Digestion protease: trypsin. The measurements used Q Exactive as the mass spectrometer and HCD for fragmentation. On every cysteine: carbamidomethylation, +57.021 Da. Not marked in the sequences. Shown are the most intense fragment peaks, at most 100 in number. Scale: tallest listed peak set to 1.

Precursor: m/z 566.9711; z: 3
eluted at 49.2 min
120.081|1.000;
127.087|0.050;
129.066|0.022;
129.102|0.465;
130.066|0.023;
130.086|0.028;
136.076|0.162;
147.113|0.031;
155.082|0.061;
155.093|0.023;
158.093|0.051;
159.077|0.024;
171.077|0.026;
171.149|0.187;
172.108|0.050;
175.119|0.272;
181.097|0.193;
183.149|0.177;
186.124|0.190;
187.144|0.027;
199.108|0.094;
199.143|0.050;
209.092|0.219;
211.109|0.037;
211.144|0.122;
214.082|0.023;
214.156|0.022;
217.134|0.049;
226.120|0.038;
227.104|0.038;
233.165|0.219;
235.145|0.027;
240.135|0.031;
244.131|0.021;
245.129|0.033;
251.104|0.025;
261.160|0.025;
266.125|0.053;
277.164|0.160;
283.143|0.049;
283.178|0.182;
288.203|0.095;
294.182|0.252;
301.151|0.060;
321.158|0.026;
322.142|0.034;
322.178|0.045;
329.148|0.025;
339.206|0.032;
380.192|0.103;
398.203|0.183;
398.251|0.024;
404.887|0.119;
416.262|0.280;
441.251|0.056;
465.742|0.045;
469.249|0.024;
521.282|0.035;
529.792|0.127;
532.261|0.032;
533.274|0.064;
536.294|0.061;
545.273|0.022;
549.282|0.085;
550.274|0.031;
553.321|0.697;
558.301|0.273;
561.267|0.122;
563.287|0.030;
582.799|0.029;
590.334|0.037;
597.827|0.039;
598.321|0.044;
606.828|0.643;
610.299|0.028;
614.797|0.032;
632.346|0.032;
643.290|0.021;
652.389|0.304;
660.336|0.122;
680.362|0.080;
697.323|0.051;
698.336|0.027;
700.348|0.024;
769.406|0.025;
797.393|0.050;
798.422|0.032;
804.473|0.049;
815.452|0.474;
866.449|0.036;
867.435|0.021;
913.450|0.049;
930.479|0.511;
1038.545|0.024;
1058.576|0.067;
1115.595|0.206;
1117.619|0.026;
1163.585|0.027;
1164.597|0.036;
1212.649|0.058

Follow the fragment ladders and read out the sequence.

Precursor neutral mass is 1697.891 Da (m/z 566.9711, charge state 3+).

y ions in order from the C-terminus, measured from water plus a proton (19.018):
y1 175.119: +156.101 = R
y2 288.203: +113.084 = L/I
y3 416.262: +128.059 = Q
y4 553.321: +137.059 = H
y5 652.389: +99.068 = V
y6 815.452: +163.063 = Y
y7 930.479: +115.027 = D
y8 1058.576: +128.097 = K
y9 1115.595: +57.019 = G
y10 1212.649: +97.054 = P
Going from the last y ion to the whole peptide (MH+): 486.25 = residues left unassigned

These singly charged ions give only part of the sequence: [gap 486.25]PGKDYVHQLR. Any L could be I.

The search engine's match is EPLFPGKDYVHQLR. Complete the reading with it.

EPLF accounts for the 486.25 gap (calc. 486.248).
Its calculated mass is 1697.889 Da, and the precursor gives 1697.891.

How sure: near certain, 99%
Interpreted peaks: imm F (120.081); y4 (553.321); y10^2 (606.828); y7 (930.479); y6 (815.452); y5 (652.389); y3 (416.262); y9^2 (558.301); y1 (175.119); int LF-28 (233.165); b2-18 (209.092); y9 (1115.595); int GK (186.124); int PGKD (398.203); int PGK (283.178); int PL-28 (183.149); imm Y (136.076); y4^2 (277.164); y8^2 (529.792); int PL (211.144); int PGKDYV (660.336); int PGKDY (561.267); y2 (288.203); a2 (199.108); y11^2 (680.362); y8 (1058.576); y4-17 (536.294); int PG (155.082); int GKD (301.151); y10 (1212.649); int HQ (266.125); y1-17 (158.093); int PG-28 (127.087); int FP-28 (217.134); y7-17 (913.450); y7^2 (465.742); b3-18 (322.178); y10-17^2 (598.321); y10-18^2 (597.827); b2 (227.104); b8-18 (866.449); y8-17^2 (521.282); int FP (245.129); y6-17 (798.422); int LF (261.160); b4-18 (469.249); y3-18 (398.251); int KD (244.131)